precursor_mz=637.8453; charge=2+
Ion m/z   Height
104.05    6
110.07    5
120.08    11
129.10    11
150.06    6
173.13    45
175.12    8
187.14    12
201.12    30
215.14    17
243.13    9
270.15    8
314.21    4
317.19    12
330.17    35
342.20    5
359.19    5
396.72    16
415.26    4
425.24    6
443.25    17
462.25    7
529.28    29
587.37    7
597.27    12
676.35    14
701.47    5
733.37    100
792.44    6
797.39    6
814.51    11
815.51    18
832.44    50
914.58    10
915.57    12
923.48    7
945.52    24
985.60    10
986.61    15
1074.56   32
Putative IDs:
* TVELVGFPDAAR	99%
Mods: none; Theoretical neutral mass: 1273.6667 Da; Share of listed intensity explained: 69%; Taxon: Nitratidesulfovibrio vulgaris; Order not shown by the fragments: T1-V2, P8-D9
What each peak is: 175.12 is y1; 317.19 is y3; 529.28 is y5; 676.35 is y6; 733.37 is y7; 832.44 is y8; 945.52 is y9; 1074.56 is y10; 201.12 is b2; 330.17 is b3; 443.25 is b4; 425.24 is b4-H2O; 173.13 is a2; 415.26 is a4; 215.14 is internal EL-CO; 243.13 is internal EL; 342.20 is internal VEL; 120.08 is imm. F

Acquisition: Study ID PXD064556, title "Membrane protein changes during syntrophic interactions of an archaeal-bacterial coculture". Species listed for the study: Nitratidesulfovibrio vulgaris str. Hildenborough and Methanococcus maripaludis S2. Sample conditions: material: whole cells; medium: CCMA medium, anaerobic, 37 °C; time: stationary phase. The digesting enzyme was trypsin. Spectra from Orbitrap Exploris 480, fragmentation method HCD.